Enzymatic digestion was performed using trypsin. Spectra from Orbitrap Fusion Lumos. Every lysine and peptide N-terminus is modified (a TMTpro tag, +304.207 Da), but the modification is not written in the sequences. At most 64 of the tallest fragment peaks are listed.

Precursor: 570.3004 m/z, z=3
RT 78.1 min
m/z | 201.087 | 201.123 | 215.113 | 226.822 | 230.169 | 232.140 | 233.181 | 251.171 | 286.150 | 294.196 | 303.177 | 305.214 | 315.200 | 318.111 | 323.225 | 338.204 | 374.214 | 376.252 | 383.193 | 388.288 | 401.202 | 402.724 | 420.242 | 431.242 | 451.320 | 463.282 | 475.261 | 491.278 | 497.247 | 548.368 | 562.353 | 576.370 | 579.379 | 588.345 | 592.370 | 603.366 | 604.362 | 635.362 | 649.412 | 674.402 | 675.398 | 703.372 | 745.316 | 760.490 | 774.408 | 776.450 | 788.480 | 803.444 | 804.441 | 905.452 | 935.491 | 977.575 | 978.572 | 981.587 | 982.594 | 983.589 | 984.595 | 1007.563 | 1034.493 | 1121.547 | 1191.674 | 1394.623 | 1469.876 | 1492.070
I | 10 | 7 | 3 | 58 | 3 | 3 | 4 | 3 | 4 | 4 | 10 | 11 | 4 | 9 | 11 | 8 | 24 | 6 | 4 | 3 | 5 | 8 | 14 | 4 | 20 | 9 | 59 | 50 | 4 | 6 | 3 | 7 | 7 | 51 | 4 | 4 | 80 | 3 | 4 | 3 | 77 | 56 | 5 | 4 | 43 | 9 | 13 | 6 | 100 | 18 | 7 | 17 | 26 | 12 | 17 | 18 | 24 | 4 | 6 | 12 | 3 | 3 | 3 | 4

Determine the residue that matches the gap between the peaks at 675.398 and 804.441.
The step is 129.043; glutamate (E) has residue mass 129.043 and matches it.

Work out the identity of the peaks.
232.140: y2
303.177: y3
374.214: y4
475.261: y5
588.345: y6
703.372: y7
774.408: y8
905.452: y9
1034.493: y10
420.242: b1
491.278: b2
604.362: b3
675.398: b4
804.441: b5
1121.547: b8
215.113: y2-NH3
286.150: y3-NH3
463.282: a2
576.370: a3
776.450: a5
201.087: int(AE)
318.111: int(MAD)
401.202: int(ADIT)
305.214: intact tag

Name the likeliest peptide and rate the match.
DALAEMADITAAGR
Chance of being right: 0.99

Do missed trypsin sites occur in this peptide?
None were missed.

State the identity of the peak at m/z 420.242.
mz=420.242; ion=b1; description=the first residue (D), charge 1+